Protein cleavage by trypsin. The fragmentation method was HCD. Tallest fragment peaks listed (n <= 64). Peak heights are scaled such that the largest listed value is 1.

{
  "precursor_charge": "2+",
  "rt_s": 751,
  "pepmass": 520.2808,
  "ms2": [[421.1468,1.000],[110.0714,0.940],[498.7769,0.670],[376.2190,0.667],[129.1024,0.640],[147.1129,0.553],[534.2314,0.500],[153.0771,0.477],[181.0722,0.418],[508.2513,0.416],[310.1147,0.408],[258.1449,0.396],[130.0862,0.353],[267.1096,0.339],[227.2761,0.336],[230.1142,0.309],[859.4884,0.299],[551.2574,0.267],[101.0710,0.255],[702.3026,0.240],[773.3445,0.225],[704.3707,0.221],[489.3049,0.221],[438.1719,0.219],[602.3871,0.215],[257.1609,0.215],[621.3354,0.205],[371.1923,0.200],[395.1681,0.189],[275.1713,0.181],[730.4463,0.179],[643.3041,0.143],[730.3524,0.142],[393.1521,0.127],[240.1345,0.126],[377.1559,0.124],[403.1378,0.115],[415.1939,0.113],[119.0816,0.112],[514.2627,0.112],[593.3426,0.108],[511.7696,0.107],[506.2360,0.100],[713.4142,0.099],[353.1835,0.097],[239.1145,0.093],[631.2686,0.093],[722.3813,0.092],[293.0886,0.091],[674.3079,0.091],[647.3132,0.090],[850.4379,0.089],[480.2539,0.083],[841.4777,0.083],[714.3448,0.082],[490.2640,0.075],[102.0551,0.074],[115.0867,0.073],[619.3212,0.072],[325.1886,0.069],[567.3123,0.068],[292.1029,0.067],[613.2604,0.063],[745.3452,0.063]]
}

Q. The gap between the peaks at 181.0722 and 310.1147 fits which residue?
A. The interval measures 129.0425 and matches glutamate (E), residue mass 129.0426.

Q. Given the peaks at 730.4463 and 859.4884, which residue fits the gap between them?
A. The match is glutamate (E): gap 129.0421, residue mass 129.0426.

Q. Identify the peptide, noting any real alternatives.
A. [Carbamyl]-HEQLITQK - 90%

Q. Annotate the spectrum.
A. 101.0710 Imm-Q; 102.0551 Imm-E; 110.0714 Imm-H; 129.1024 y1-H2O; 130.0862 y1-NH3; 147.1129 y1; 153.0771 a1; 181.0722 b1; 230.1142 internal TQ; 257.1609 y2-H2O; 258.1449 y2-NH3; 275.1713 y2; 292.1029 b2-H2O; 310.1147 b2; 353.1835 internal EQL-H2O; 371.1923 internal EQL; 376.2190 y3; 421.1468 b3-NH3; 438.1719 b3; 489.3049 y4; 511.7696 parent-NH3 2+; 534.2314 b4-NH3; 551.2574 b4; 602.3871 y5; 647.3132 b5-NH3; 713.4142 y6-NH3; 730.4463 y6; 841.4777 y7-H2O; 859.4884 y7

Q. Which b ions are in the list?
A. b1, b2, b3 and b4.

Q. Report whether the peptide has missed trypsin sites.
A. Missed sites: 0.